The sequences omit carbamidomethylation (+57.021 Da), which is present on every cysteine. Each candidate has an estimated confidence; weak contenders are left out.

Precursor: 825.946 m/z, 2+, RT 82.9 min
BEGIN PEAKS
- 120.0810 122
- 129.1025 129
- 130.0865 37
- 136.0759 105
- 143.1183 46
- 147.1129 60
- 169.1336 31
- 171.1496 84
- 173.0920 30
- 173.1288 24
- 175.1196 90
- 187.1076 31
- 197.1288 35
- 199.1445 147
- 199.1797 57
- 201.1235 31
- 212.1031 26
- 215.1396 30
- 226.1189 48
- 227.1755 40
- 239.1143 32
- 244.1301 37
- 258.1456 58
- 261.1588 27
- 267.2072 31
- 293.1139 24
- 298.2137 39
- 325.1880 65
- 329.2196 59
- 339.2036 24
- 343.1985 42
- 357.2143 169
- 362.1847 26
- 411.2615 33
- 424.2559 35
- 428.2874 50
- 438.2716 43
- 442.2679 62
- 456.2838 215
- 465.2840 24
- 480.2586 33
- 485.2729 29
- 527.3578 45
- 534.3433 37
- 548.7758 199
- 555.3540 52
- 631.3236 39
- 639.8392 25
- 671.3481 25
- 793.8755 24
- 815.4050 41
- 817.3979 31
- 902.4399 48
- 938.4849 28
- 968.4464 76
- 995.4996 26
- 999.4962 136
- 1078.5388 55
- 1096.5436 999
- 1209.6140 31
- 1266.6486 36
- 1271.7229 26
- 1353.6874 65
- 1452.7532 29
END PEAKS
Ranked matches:
1) VVVSGLPPSGSWQD[-18.0106]LK - 0.85
2) another sequence or form - 0.15
Modified residues: dehydration on D14 | Backbone bonds with an ion: 12 of 15 | Source protein: Serine/arginine-rich splicing factor 1 (SRSF1, Q07955)
Interpreted peaks: 1096.5436 y(10), 548.7758 y(10)^2+, 357.2143 y(3), 199.1445 b(2), 999.4962 y(9), 129.1025 y(1)-18, 171.1496 a(2), 1353.6874 y(13), 442.2679 b(5), 147.1129 y(1), 258.1456 internal SGL, 1078.5388 y(10)-18, 555.3540 b(6), 902.4399 y(8), 226.1189 internal VSG-18, 527.3578 a(6), 343.1985 internal VVSG, 815.4050 y(7), 298.2137 b(3), 130.0865 y(1)-17, 244.1301 internal VSG, 1266.6486 y(12), 424.2559 b(5)-18, 187.1076 internal VS, 1452.7532 y(14), 485.2729 y(4), 671.3481 y(5), 339.2036 y(3)-18

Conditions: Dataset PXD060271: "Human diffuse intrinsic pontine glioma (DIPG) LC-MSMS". The sample was sourced from Homo sapiens. Protease for the digest: trypsin. Instrument = Q Exactive HF; fragmentation = HCD.